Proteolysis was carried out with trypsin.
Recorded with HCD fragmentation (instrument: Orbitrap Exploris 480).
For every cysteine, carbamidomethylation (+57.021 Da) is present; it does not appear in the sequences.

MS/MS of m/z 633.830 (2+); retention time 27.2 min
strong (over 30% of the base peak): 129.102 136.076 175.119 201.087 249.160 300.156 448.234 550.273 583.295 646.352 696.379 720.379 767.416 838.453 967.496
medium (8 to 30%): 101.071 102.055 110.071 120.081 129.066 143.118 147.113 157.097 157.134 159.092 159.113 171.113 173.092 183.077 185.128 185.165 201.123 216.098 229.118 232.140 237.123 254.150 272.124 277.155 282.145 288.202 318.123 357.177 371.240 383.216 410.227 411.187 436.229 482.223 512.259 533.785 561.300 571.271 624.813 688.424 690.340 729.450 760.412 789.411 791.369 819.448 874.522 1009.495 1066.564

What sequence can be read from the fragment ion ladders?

A precursor at m/z 633.830 with charge 2+ means a neutral mass of 1265.645 Da.

For the y series, read from the C-terminus and start from water plus a proton (19.018):
y1 175.119: +156.101 = R
y3 383.216: +208.097 = a gap that could be A + H
y4 512.259: +129.043 = E
y5 583.295: +71.036 = A
y6 696.379: +113.084 = L/I
y7 767.416: +71.037 = A
y8 838.453: +71.037 = A
y9 967.496: +129.043 = E
y10 1066.564: +99.068 = V
Final y -> MH+: 200.09 = a gap that could be A + E

Stepping through the b ions from the N-terminus, beginning from a proton (1.007):
b2 201.087: +200.080 = a gap that could be A + E
b3 300.156: +99.069 = V
b ion 571.271: +271.115 = a gap that could be D + R

Result: [200.080 Da]VEAALAE[208.097 Da]R, incomplete where a mass is shown. I and L are not distinguished.

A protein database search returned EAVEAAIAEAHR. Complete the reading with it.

200.080: EA, 200.080 by calculation
208.097: AH, 208.096 by calculation
Its calculated mass is 1265.636 Da, and the precursor gives 1265.645.

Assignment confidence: fairly high, 90%
Assignments: 102.055 a1, 110.071 Imm-H, 143.118 int AV-CO, 157.134 int AI-CO, 171.113 int AV, 173.092 a2, 175.119 y1, 183.077 b2-H2O, 185.128 int AI, 201.087 b2, 201.123 int VE-CO, 229.118 int VE, 272.124 int EAA, 282.145 b3-H2O, 300.156 b3, 383.216 y3, 411.187 b4-H2O, 482.223 b5-H2O, 512.259 y4, 533.785 y10++, 571.271 b6, 583.295 y5, 696.379 y6, 767.416 y7, 838.453 y8, 967.496 y9, 1066.564 y10